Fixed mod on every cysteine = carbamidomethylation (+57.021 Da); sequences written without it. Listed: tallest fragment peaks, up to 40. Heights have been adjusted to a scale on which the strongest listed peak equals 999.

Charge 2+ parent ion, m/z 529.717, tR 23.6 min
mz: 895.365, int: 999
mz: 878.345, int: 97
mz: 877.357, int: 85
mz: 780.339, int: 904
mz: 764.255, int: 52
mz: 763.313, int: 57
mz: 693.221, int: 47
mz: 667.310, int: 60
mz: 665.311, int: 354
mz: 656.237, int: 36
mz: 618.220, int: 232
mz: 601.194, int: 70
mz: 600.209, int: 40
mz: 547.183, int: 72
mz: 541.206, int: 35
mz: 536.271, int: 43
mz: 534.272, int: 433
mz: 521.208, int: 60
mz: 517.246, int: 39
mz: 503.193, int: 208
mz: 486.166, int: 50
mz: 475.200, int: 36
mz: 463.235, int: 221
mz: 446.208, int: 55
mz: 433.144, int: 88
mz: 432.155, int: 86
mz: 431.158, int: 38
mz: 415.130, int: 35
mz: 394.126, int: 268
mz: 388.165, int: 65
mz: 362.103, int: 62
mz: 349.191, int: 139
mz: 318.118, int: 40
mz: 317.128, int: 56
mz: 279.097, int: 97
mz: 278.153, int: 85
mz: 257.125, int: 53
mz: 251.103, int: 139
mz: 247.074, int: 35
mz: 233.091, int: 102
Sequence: YDDMANAMK
Certainty: 0.99
Next best: none in contention
Mods: none
Formula: C43H67N11O16S2
Monoisotopic mass: 1057.4209 Da
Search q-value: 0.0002
Precursor neutral mass: 1057.419 Da
Order taken from the database: M8-K9
Labelled peaks: 247.07 is internal DM, 251.10 is a2, 257.13 is internal ANA, 278.15 is y2, 279.10 is b2, 317.13 is internal MAN, 349.19 is y3, 362.10 is internal DDM, 388.17 is internal MANA, 394.13 is b3, 432.16 is internal DMAN, 446.21 is y4-NH3, 463.24 is y4, 517.25 is y5-NH3, 521.21 is precursor-NH3^2+, 534.27 is y5, 665.31 is y6, 693.22 is b6-NH3, 763.31 is y7-NH3, 764.26 is b7-NH3, 780.34 is y7, 877.36 is y8-H2O, 878.35 is y8-NH3, 895.37 is y8

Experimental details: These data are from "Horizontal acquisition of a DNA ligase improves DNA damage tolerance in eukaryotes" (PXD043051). Sampled organism(s): Adineta vaga. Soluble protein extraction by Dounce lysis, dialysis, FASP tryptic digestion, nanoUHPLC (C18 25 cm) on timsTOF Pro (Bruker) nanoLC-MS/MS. The peptides result from digestion with trypsin. The peptides were measured on timsTOF Pro.